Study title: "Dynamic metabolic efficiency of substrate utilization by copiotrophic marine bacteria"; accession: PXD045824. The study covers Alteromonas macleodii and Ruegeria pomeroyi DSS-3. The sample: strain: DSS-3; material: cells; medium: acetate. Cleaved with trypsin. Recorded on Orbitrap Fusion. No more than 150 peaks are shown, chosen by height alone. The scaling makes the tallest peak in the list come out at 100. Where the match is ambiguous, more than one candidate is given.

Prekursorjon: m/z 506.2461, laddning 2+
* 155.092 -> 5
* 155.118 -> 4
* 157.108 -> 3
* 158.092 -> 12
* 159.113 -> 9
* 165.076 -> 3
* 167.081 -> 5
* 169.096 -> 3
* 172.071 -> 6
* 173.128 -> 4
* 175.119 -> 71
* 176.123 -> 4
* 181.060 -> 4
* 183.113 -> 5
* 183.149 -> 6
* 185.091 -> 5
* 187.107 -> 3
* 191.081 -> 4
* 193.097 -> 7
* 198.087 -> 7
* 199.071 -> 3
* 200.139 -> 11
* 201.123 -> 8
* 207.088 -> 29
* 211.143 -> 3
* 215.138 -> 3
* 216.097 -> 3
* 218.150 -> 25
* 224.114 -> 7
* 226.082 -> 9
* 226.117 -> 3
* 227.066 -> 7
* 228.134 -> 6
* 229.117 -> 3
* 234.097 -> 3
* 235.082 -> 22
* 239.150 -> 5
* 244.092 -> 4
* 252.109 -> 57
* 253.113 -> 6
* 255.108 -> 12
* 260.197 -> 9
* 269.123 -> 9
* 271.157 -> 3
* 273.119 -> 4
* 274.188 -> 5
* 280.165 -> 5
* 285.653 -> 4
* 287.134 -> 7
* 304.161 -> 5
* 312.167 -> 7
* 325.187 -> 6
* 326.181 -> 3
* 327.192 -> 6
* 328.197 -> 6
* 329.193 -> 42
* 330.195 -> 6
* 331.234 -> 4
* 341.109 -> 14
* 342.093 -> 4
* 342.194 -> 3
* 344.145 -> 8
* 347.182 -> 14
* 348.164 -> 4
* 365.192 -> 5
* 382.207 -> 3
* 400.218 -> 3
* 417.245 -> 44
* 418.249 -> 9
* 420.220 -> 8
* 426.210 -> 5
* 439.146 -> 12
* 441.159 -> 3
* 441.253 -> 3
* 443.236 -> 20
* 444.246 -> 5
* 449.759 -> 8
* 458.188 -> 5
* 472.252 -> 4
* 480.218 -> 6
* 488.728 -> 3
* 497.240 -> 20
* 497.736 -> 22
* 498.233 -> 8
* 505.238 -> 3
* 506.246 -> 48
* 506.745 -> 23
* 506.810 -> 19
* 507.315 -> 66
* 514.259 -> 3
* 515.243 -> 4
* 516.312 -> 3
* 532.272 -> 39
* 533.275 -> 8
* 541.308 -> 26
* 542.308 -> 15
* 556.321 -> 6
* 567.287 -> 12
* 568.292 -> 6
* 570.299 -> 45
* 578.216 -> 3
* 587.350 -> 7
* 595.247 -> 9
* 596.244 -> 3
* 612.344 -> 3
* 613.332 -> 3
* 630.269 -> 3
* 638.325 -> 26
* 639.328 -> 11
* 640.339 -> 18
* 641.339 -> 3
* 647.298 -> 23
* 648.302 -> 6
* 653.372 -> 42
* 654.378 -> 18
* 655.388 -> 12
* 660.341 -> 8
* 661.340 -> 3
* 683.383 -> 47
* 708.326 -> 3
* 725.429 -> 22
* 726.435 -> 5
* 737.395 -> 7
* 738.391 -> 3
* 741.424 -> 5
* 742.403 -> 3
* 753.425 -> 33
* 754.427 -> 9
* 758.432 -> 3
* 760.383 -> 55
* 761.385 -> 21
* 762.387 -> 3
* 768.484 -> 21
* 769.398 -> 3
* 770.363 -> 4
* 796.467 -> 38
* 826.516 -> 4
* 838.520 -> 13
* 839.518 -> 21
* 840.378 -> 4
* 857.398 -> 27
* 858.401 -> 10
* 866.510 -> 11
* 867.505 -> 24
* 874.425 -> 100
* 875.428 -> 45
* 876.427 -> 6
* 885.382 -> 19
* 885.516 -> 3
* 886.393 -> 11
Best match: HNLDDLER
Posterior probability: 0.99
Modified residues: none | Formula: C41H66N14O16 | Monoisotopic mass: 1010.4781 Da | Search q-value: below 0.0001 | Residues the ladder does not order: none
Annotated peaks: 874.425 -> y7; 175.119 -> y1; 252.109 -> b2; 760.383 -> y6; 506.246 -> parent²⁺; 875.428 -> y7 13C; 417.245 -> y3; 532.272 -> y4; 857.398 -> y7-NH3; 647.298 -> y5; 506.745 -> parent²⁺ 13C; 235.082 -> b2-NH3; 497.736 -> parent-NH3²⁺; 761.385 -> y6 13C; 497.240 -> parent-H2O²⁺; 347.182 -> b3-H2O; 158.092 -> y1-NH3; 858.401 -> y7-NH3 13C; 418.249 -> y3 13C; 595.247 -> b5; 533.275 -> y4 13C; 498.233 -> parent-NH3²⁺ 13C; 344.145 -> int LDD; 224.114 -> a2; 287.134 -> y2-NH3; 648.302 -> y5 13C; 876.427 -> y7 13C2; 480.218 -> b4; 253.113 -> b2 13C; 304.161 -> y2; 458.188 -> int NLDD; 365.192 -> b3; 176.123 -> y1 13C; 348.164 -> b3-NH3; 515.243 -> y4-NH3; 400.218 -> y3-NH3; 578.216 -> b5-NH3; 514.259 -> y4-H2O; 157.108 -> y1-H2O; 708.326 -> b6; 234.097 -> b2-H2O; 630.269 -> y5-NH3; 762.387 -> y6 13C2
Another precursor seems to contribute: SVERPAIIK (2+, m/z 506.81): 187.107 -> b2; 260.197 -> y2; 472.252 -> b4; 640.339 -> b6; 753.425 -> b7; 826.516 -> y7; 866.510 -> b8